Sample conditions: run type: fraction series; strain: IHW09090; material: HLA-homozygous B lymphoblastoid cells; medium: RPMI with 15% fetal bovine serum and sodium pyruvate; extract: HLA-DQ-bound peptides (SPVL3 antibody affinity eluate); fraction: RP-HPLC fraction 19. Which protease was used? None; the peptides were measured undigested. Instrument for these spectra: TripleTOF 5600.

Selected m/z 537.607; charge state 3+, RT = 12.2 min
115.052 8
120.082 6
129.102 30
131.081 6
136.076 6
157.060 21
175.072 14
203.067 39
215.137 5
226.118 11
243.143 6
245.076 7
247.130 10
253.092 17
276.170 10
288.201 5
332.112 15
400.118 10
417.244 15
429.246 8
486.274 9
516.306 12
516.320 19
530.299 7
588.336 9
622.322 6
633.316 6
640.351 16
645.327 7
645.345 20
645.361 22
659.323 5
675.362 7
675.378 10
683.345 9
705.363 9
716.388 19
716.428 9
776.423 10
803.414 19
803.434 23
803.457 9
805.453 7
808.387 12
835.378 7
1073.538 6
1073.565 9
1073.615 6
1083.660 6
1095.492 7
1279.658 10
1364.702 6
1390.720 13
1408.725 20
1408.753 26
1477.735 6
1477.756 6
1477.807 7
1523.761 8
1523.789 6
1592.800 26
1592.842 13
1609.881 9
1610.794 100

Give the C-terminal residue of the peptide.
D (aspartate).

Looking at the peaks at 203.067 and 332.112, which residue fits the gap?
The interval measures 129.045 and matches glutamate (E), residue mass 129.043.

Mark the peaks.
ion	m/z
y2 +LD	247.130
y5 +NKV	588.336
y6 +S	675.362
y7 +T	776.423
y11(2+)	640.351
y12 +E	1408.725
y13 +D	1523.761
b2 +SD	203.067
b3 +E	332.112
b7	835.378
b11(2+)	633.316
b13 +VL	1477.756
y12-18	1390.720
a2	175.072
precursor	1610.794
int SNKV	429.246
imm(F)	120.082

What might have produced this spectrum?
SDEFKVETSNKVLD
Match confidence: 90%

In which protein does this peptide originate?
Disintegrin and metalloproteinase domain-containing protein 10 (ADAM10, O14672), residues 83 to 96.

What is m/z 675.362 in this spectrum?
The ion y6 gives the peak at m/z 675.362; it corresponds to the last 6 residues (SNKVLD), charge 1+.

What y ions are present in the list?
y2, y5, y6, y7, y11, y12 and y13.